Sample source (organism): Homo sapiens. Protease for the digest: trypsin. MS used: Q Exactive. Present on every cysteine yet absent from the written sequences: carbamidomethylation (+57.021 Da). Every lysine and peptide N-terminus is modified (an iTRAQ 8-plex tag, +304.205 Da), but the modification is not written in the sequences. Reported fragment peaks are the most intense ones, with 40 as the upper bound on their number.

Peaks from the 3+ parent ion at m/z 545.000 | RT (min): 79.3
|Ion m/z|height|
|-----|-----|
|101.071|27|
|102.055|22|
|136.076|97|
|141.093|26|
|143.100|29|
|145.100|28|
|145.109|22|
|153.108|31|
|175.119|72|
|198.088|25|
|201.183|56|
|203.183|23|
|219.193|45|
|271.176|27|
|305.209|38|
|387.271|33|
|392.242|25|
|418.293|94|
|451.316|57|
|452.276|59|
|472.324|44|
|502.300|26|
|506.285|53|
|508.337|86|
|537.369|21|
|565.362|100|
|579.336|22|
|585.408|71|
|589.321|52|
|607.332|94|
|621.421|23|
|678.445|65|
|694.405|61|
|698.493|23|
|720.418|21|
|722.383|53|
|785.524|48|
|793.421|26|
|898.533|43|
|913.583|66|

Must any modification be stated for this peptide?
The answer is no.

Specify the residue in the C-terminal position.
The residue is arginine (R).

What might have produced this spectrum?
SNTIQSIIAIIR
Assignment confidence: 99%

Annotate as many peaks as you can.
101.071 -> imm. Q, 175.119 -> y1, 271.176 -> y2-NH3, 392.242 -> b1, 472.324 -> y4, 506.285 -> b2, 579.336 -> a3, 585.408 -> y5, 589.321 -> b3-H2O, 607.332 -> b3, 698.493 -> y6, 720.418 -> b4, 785.524 -> y7, 913.583 -> y8